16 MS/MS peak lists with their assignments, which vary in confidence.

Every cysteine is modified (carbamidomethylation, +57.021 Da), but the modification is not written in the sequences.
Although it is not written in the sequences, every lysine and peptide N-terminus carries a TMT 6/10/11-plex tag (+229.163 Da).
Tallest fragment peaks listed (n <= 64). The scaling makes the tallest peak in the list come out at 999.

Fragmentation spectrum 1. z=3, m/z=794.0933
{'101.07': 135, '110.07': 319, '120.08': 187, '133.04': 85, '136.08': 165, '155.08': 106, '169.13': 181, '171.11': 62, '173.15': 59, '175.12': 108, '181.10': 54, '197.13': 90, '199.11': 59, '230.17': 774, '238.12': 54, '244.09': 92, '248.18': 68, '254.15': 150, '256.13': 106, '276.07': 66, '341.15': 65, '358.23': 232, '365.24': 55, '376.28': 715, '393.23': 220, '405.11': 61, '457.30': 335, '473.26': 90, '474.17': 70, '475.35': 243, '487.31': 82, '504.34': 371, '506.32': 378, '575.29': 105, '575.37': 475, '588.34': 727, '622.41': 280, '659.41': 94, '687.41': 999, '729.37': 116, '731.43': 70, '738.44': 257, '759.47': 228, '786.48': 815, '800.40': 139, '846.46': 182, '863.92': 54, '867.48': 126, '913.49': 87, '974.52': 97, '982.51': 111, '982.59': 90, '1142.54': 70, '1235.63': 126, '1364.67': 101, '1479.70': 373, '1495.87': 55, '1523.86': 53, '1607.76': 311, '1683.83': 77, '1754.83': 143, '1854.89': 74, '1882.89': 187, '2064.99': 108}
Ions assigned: 376.28 [y1 +K], 475.35 [y2 +V], 622.41 [y3 +F], 759.47 [y4 +H], 393.23 [b1 +Y], 506.32 [b2 +L], 731.43 [b4 +PQ], 846.46 [b5 +D], 974.52 [b6 +Q], 365.24 [a1], 575.37 [a3], 341.15 [int PQD], 101.07 [imm. Q], 110.07 [imm. H], 120.08 [imm. F], 136.08 [imm. Y], 230.17 [whole tag]
Putative peptide: YLPQDQLQDYQHFVK (near certain)
Likely co-fragmented peptide: QVMVVPVGPTCDEYAQK (3+, m/z 793.75): 457.30 [b2], 504.34 [y2], 588.34 [b3], 687.41 [b4], 738.44 [y4], 786.48 [b5], 867.48 [y5], 982.51 [y6], 982.59 [b7], 1142.54 [y7]

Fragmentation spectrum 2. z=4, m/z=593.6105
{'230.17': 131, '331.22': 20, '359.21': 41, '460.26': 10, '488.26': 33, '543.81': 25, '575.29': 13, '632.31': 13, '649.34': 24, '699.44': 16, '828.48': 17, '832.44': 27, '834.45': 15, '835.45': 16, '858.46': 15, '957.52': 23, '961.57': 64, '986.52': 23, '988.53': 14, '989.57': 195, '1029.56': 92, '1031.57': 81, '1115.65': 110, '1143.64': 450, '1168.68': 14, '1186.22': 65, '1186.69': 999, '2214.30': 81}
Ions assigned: 989.57 [b13-18^2], 1186.22 [prec^2], 230.17 [whole tag]
Putative peptide: KSSSSTTTGEKITK (toss-up)

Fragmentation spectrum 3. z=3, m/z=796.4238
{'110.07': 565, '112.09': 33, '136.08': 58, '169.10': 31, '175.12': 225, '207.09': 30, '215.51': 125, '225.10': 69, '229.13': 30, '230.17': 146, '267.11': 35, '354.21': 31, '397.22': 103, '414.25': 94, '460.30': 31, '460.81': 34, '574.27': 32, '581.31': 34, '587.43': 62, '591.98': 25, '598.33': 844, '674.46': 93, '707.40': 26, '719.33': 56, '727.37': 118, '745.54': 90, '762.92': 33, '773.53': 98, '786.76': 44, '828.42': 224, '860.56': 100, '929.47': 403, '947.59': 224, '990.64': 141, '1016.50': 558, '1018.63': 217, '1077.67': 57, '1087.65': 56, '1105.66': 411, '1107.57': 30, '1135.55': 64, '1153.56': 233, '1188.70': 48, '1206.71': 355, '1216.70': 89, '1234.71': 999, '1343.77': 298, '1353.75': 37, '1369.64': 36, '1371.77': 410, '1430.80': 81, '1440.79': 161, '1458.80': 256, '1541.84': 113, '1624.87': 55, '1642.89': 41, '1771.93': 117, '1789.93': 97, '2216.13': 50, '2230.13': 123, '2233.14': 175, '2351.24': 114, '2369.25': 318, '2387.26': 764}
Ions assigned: 175.12 [y1 +R], 414.25 [y4 +PAA], 598.33 [y6 +PS], 727.37 [y7 +E], 828.42 [y8 +T], 929.47 [y9 +T], 1016.50 [y10 +S], 1153.56 [y11 +H], 1369.64 [y13 +SE], 587.43 [b1 +K], 674.46 [b2 +S], 773.53 [b3 +V], 860.56 [b4 +S], 947.59 [b5 +S], 1018.63 [b6 +A], 1105.66 [b7 +S], 1234.71 [b8 +E], 1371.77 [b9 +H], 1458.80 [b10 +S], 1789.93 [b13 +TTE], 229.13 [y2-17], 397.22 [y4-17], 581.31 [y6-17], 1135.55 [y11-18], 1087.65 [b7-18], 1216.70 [b8-18], 1353.75 [b9-18], 1440.79 [b10-18], 1541.84 [b11-18], 1642.89 [b12-18], 1771.93 [b13-18], 745.54 [a3], 990.64 [a6], 1077.67 [a7], 1206.71 [a8], 1343.77 [a9], 1430.80 [a10], 2387.26 [prec], 169.10 [int PA], 207.09 [int HS-18], 225.10 [int HS], 267.11 [int EH], 110.07 [imm. H], 112.09 [imm. R-17], 230.17 [whole tag]
Putative peptide: KSVSSASEHSTTEPSPAAR (near certain)

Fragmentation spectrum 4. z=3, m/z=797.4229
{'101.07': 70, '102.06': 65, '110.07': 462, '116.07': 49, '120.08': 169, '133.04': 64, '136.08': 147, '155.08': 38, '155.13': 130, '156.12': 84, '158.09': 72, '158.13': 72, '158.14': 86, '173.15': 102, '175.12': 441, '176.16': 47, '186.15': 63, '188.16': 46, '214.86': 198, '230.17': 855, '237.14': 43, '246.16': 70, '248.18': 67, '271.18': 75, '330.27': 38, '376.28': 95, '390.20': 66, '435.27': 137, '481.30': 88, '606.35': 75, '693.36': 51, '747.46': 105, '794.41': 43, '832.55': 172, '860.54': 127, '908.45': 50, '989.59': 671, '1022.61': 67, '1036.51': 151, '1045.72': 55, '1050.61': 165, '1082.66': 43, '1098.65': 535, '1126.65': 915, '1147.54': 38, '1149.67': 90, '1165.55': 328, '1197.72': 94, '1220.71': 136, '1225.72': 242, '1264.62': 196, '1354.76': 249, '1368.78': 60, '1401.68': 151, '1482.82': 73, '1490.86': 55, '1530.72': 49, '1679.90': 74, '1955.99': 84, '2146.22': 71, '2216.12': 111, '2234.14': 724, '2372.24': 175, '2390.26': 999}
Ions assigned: 175.12 [y1 +R], 435.27 [y3 +FL], 693.36 [y5 +EE], 794.41 [y6 +T], 908.45 [y7 +N], 1036.51 [y8 +Q], 1165.55 [y9 +E], 1264.62 [y10 +V], 1401.68 [y11 +H], 1530.72 [y12 +E], 390.20 [b1 +C], 747.46 [b2 +K], 860.54 [b3 +I], 989.59 [b4 +E], 1126.65 [b5 +H], 1225.72 [b6 +V], 1354.76 [b7 +E], 1482.82 [b8 +Q], 1955.99 [b12], 158.09 [y1-17], 271.18 [y2-17], 1147.54 [y9-18], 1679.90 [b10-18], 832.55 [a3], 1098.65 [a5], 1197.72 [a6], 2390.26 [prec], 237.14 [int HV], 101.07 [imm. Q], 102.06 [imm. E], 110.07 [imm. H], 120.08 [imm. F], 133.04 [imm. C(cam)], 230.17 [whole tag]
Putative peptide: CKIEHVEQNTEEFLR (near certain)

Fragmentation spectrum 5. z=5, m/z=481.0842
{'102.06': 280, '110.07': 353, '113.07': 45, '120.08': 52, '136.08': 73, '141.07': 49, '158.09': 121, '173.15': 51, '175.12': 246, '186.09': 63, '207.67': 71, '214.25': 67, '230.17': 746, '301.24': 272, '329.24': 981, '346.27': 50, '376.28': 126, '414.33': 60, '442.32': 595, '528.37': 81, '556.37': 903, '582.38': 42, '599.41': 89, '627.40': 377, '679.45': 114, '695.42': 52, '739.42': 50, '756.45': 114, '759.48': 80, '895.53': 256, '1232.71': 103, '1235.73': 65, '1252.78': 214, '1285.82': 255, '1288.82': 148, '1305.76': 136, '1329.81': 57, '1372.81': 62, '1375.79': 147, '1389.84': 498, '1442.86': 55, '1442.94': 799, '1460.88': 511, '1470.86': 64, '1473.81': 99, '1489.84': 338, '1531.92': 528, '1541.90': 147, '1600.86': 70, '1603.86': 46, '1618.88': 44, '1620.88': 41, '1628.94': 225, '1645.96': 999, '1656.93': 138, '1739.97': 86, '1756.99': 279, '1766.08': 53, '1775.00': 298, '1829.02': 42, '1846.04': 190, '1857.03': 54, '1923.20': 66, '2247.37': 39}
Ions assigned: 175.12 [y1 +R], 679.45 [y3 +KF], 895.53 [y5 +SE], 1252.78 [y6 +K], 1389.84 [y7 +H], 695.42 [y7^2], 1460.88 [y8 +A], 1531.92 [y9 +A], 1645.96 [y10 +N], 1775.00 [y11 +E], 1846.04 [y12 +A], 329.24 [b1 +V], 442.32 [b2 +I], 556.37 [b3 +N], 627.40 [b4 +A], 756.45 [b5 +E], 158.09 [y1-17], 1372.81 [y7-17], 1442.86 [y8-18], 1628.94 [y10-17], 1756.99 [y11-18], 1829.02 [y12-17], 739.42 [b5-17], 301.24 [a1], 414.33 [a2], 528.37 [a3], 599.41 [a4], 186.09 [int NA], 102.06 [imm. E], 110.07 [imm. H], 120.08 [imm. F], 230.17 [whole tag]
Putative peptide: VINAENAAHKSEKFR (near certain)

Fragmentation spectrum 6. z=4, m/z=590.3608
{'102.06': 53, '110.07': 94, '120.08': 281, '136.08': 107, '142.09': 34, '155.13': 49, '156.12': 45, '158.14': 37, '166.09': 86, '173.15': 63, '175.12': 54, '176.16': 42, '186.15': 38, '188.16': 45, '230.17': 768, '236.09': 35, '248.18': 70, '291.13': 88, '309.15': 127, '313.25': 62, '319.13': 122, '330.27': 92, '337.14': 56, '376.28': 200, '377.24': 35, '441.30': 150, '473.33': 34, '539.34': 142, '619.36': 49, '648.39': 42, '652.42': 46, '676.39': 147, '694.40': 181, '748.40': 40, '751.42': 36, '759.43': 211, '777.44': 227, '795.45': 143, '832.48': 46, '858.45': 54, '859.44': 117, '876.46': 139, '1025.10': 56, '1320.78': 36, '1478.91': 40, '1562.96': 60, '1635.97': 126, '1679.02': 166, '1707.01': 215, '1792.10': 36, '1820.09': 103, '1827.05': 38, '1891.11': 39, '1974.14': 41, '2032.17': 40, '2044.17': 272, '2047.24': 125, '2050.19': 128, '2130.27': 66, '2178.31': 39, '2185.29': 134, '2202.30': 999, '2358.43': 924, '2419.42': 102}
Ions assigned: 376.28 [y1 +K], 539.34 [y2 +Y], 652.42 [y3 +L], 377.24 [b1 +F], 1635.97 [b8], 1707.01 [b9 +A], 1820.09 [b10 +L], 1679.02 [a9], 1792.10 [a10], 2358.43 [prec], 102.06 [imm. E], 120.08 [imm. F], 136.08 [imm. Y], 230.17 [whole tag]
Putative peptide: FQKEKETGALYK (very likely)

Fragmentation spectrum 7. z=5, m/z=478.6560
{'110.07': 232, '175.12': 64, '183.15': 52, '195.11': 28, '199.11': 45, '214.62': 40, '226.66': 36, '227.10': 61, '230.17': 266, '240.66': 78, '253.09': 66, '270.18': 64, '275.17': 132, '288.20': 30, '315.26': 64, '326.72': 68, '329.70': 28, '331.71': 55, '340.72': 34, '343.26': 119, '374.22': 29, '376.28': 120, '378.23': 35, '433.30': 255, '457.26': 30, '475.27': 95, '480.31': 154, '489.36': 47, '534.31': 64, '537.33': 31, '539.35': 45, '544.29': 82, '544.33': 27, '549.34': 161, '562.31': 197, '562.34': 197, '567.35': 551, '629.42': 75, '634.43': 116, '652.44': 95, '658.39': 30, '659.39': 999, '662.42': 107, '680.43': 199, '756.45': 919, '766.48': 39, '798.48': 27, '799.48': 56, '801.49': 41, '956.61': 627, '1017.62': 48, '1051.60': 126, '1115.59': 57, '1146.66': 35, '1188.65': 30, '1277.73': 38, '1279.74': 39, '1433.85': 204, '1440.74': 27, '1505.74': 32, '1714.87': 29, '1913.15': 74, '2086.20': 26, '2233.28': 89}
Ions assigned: 376.28 [y1 +K], 489.36 [y2 +L], 1115.59 [y8], 1714.87 [y13], 374.22 [b2 +SG], 475.27 [b3 +T], 562.31 [b4 +S], 629.42 [y4-64], 766.48 [y5-64], 1051.60 [y8-64], 1188.65 [y9-64], 1440.74 [y11-64], 457.26 [b3-18], 544.29 [b4-18], 534.31 [a4], 110.07 [imm. H], 230.17 [whole tag]
Putative peptide: SGTSIPLHDHPGMHGM[Oxidation]LK (toss-up); or SGTSIPLHDHPGM[Oxidation]HGMLK (toss-up)
The doubt is over which residue is modified.

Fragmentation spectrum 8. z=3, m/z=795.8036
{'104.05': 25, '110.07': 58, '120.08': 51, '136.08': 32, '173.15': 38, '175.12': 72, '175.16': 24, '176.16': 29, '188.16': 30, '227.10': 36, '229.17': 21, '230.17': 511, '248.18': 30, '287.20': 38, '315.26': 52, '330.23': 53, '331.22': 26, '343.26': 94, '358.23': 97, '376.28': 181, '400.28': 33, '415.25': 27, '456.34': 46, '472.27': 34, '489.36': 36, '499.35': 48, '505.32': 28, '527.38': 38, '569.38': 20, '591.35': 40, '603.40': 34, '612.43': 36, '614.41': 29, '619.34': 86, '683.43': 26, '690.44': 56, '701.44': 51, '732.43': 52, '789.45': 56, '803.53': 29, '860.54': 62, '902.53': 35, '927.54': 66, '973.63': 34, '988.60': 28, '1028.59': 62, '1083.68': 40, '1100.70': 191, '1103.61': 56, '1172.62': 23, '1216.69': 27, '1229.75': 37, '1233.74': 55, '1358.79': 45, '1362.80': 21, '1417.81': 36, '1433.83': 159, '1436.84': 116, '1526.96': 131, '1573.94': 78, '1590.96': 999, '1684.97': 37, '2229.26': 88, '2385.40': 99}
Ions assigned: 376.28 [y1 +K], 803.53 [y5], 1100.70 [y8 +PTV], 1684.97 [y13], 343.26 [b1 +I], 456.34 [b2 +I], 527.38 [b3 +A], 614.41 [b4 +S], 701.44 [b5 +S], 927.54 [b7 +PE], 1172.62 [b9 +MN], 1083.68 [y8-17], 683.43 [b5-18], 315.26 [a1], 2385.40 [prec], 104.05 [imm. M], 230.17 [whole tag]
Putative peptide: IIASSPEMNLPTVSALRK (near certain)

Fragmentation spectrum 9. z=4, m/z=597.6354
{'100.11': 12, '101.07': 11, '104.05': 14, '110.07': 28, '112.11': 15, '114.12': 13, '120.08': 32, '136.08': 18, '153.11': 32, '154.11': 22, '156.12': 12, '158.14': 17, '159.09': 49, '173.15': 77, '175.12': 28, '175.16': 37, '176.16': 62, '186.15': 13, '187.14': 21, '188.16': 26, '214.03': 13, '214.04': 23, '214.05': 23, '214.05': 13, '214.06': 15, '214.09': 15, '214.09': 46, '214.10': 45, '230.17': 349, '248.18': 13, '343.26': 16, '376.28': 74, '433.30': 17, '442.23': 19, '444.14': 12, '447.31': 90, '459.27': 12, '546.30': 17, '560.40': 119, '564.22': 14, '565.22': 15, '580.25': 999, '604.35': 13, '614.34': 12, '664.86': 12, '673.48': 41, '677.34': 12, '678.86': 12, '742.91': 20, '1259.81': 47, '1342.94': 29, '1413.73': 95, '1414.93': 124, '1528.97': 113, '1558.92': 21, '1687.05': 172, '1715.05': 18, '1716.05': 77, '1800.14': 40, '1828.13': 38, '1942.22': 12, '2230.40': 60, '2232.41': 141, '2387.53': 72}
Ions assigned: 376.28 [y1 +K], 447.31 [y2 +A], 560.40 [y3 +L], 673.48 [y4 +L], 343.26 [b1 +L], 1414.93 [b6], 1528.97 [b7 +N], 1715.05 [b8 +W], 1828.13 [b9 +L], 1687.05 [a8], 1800.14 [a9], 2387.53 [prec], 159.09 [imm. W], 230.17 [whole tag]
Putative peptide: LKLEKDNWLLAK (near certain)

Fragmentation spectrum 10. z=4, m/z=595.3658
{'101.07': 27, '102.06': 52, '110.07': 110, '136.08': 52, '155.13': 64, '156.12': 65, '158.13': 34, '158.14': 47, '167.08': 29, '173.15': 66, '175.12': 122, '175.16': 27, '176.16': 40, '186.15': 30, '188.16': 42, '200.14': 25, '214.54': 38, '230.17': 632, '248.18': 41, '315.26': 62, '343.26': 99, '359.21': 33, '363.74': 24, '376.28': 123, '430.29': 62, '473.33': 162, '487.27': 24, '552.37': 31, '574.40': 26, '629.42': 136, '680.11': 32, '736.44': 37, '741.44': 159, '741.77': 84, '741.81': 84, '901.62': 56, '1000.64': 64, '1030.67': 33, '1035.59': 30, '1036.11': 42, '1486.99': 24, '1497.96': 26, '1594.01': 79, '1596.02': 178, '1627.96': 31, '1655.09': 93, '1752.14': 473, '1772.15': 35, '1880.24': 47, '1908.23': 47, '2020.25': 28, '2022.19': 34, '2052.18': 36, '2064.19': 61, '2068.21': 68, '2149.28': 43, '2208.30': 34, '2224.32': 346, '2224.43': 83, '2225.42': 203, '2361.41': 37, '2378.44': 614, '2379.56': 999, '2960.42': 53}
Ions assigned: 376.28 [y1 +K], 2020.25 [y12], 359.21 [b1 +E], 487.27 [b2 +Q], 2378.44 [prec], 101.07 [imm. Q], 102.06 [imm. E], 230.17 [whole tag]
Putative peptide: EQSSTVNAKKLEK (very likely)

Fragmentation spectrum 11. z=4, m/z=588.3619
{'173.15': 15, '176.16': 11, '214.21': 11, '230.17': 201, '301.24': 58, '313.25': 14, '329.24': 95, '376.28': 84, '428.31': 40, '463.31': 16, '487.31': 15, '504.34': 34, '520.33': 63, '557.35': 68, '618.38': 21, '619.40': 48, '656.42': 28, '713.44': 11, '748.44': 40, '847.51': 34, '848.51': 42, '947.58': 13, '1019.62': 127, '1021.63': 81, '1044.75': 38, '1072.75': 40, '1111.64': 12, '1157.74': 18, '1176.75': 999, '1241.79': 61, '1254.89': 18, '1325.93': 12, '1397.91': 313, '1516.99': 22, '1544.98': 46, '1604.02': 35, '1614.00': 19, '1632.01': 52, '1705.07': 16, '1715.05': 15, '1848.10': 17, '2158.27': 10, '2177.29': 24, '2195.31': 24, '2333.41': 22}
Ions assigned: 376.28 [y1 +K], 504.34 [y2 +Q], 618.38 [y3 +N], 1072.75 [b3 +KQK], 1397.91 [b6 +PLD], 1544.98 [b7 +F], 1632.01 [b8 +S], 487.31 [y2-17], 1614.00 [b8-18], 1715.05 [b9-18], 1044.75 [a3], 1516.99 [a7], 1604.02 [a8], 230.17 [whole tag]
Putative peptide: KQKPLDFSTNQK (near certain)

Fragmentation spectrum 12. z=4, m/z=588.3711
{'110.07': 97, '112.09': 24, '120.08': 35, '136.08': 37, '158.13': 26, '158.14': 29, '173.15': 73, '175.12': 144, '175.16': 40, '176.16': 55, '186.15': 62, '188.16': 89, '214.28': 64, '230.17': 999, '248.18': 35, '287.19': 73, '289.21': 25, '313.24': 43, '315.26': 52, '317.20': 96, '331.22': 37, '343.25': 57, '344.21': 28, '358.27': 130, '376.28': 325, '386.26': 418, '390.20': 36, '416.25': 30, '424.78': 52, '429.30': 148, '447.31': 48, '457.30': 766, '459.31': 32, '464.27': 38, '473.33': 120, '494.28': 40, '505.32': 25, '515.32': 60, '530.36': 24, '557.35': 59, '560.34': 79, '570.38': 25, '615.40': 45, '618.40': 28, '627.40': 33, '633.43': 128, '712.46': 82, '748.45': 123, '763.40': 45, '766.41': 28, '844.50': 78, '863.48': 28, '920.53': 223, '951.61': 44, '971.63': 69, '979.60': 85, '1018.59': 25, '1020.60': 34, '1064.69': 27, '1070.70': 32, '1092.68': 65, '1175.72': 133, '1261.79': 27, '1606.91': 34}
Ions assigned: 376.28 [y1 +K], 459.31 [y4^2 +SPK], 331.22 [b1 +T], 494.28 [b2 +Y], 979.60 [b4 +KQ], 1092.68 [b5 +L], 358.27 [y1-18], 951.61 [a4], 1064.69 [a5], 136.08 [imm. Y], 230.17 [whole tag]
Putative peptide: TYKQLVAGNSPKK (very likely)

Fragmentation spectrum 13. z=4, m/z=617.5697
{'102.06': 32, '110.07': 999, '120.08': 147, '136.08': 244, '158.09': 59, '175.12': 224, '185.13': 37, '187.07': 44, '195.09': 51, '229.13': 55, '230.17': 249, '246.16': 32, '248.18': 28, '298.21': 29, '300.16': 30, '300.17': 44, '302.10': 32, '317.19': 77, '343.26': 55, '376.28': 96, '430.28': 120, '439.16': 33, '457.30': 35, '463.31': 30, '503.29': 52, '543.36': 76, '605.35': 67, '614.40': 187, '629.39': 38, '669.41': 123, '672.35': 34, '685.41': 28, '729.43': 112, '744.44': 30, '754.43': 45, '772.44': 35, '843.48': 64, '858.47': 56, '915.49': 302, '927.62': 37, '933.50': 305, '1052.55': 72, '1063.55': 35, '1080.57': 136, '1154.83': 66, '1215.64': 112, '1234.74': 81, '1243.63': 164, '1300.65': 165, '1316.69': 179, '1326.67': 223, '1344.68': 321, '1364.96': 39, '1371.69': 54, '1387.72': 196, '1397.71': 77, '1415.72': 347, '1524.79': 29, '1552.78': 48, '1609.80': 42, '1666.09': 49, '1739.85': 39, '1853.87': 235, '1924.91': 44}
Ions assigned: 175.12 [y1 +R], 246.16 [y2 +A], 317.19 [y3 +A], 430.28 [y4 +L], 543.36 [y5 +L], 614.40 [y6 +A], 729.43 [y7 +D], 858.47 [y8 +E], 915.49 [y9 +G], 1052.55 [y10 +H], 343.26 [b1 +L], 605.35 [b3 +FD], 933.50 [b6 +RGD], 1080.57 [b7 +F], 1243.63 [b8 +Y], 1344.68 [b9 +T], 1415.72 [b10 +A], 1552.78 [b11 +H], 1609.80 [b12 +G], 1853.87 [b14 +ED], 1924.91 [b15 +A], 158.09 [y1-17], 229.13 [y2-17], 300.17 [y3-17], 1063.55 [b7-17], 1326.67 [b9-18], 1397.71 [b10-18], 1215.64 [a8], 1316.69 [a9], 1387.72 [a10], 1524.79 [a11], 185.13 [int AL], 187.07 [int GE], 195.09 [int HG], 298.21 [int ALL], 300.16 [int DAL], 302.10 [int GED], 439.16 [int HGED], 102.06 [imm. E], 110.07 [imm. H], 120.08 [imm. F], 136.08 [imm. Y], 230.17 [whole tag]
Putative peptide: LFDRGDFYTAHGEDALLAAR (near certain)

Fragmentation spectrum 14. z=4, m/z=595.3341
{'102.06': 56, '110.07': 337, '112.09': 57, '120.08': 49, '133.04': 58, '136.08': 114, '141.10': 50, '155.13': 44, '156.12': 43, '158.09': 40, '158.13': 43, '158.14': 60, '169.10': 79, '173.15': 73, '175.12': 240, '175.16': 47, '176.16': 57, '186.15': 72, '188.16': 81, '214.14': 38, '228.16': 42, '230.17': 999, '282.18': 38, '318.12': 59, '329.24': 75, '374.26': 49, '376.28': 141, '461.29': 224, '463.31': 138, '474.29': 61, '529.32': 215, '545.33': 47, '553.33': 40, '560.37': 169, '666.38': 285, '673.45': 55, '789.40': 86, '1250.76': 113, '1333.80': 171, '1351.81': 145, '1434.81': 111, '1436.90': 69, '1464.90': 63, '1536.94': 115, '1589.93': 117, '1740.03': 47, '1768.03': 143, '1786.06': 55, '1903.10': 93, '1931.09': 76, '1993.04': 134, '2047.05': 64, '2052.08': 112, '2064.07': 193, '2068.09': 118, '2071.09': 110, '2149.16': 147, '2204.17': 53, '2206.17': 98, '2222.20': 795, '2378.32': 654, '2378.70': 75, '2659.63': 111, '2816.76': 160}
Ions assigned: 175.12 [y1 +R], 1589.93 [y8], 474.29 [b2 +PF], 545.33 [b3 +A], 789.40 [b5 +ED], 1768.03 [b9], 1931.09 [b10 +Y], 158.09 [y1-17], 318.12 [y2-17], 1740.03 [a9], 1903.10 [a10], 2378.32 [prec], 102.06 [imm. E], 112.09 [imm. R-17], 120.08 [imm. F], 133.04 [imm. C(cam)], 136.08 [imm. Y], 230.17 [whole tag]
Putative peptide: PFAEDKTYKYICR (very likely)

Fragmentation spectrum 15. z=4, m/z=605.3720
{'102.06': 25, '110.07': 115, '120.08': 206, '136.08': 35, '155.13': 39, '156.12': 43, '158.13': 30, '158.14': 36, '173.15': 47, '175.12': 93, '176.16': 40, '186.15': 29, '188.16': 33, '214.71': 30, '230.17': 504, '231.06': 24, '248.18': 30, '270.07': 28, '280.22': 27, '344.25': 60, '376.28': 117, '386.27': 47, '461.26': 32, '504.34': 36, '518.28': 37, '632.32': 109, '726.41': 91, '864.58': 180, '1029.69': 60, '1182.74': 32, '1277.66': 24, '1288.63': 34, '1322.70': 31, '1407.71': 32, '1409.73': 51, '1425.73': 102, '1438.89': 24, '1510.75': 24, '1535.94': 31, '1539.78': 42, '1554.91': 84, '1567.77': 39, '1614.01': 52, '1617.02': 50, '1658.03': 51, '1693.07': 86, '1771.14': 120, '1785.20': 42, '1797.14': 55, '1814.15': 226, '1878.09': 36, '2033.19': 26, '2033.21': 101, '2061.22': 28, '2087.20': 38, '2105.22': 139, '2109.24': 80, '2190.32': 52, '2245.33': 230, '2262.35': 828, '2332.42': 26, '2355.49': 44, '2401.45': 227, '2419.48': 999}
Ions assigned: 376.28 [y1 +K], 864.58 [y3 +MK], 1693.07 [y9], 2033.21 [y12 +PQD], 386.27 [b1 +R], 726.41 [b4 +PQD], 1182.74 [b6 +KV], 1554.91 [b10], 230.17 [whole tag]
Putative peptide: RPQDKVAVSDMKK (very likely)

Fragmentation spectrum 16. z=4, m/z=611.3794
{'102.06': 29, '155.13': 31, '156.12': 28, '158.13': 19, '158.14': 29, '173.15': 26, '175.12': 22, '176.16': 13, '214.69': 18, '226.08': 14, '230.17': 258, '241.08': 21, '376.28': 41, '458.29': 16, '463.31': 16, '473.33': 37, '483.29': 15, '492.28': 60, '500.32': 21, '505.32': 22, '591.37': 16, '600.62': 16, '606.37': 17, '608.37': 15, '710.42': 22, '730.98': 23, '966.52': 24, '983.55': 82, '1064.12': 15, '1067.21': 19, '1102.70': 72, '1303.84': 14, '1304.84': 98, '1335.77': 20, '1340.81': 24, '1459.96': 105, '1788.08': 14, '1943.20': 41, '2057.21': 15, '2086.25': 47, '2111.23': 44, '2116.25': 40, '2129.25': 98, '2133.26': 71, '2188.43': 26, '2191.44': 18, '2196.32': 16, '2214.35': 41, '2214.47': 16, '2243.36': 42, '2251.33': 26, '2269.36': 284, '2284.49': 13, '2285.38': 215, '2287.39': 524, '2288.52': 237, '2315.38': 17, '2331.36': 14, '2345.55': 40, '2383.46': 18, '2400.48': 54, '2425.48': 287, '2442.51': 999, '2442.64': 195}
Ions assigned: 376.28 [y1 +K], 463.31 [y2 +S], 591.37 [y3 +Q], 1102.70 [y6 +PGK], 1459.96 [y7 +K], 1943.20 [y12], 500.32 [b2 +NR], 983.55 [b7], 492.28 [b7^2], 1340.81 [b8 +K], 483.29 [b2-17], 966.52 [b7-17], 2442.51 [prec], 230.17 [whole tag]
Putative peptide: NRPGTLDKPGKQSK (very likely)

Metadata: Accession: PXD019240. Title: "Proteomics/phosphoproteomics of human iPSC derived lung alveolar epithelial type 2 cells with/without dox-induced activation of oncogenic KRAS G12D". Species of origin: Homo sapiens. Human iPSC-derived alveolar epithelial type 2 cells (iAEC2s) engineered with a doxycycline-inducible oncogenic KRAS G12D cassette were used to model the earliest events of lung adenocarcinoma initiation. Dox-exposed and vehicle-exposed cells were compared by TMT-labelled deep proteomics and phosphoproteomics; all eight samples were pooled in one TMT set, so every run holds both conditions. Proteolysis was carried out with trypsin. Spectrometer: Q Exactive HF-X. Fragment m/z values are singly charged equivalents where a charge could be assigned, and as recorded otherwise.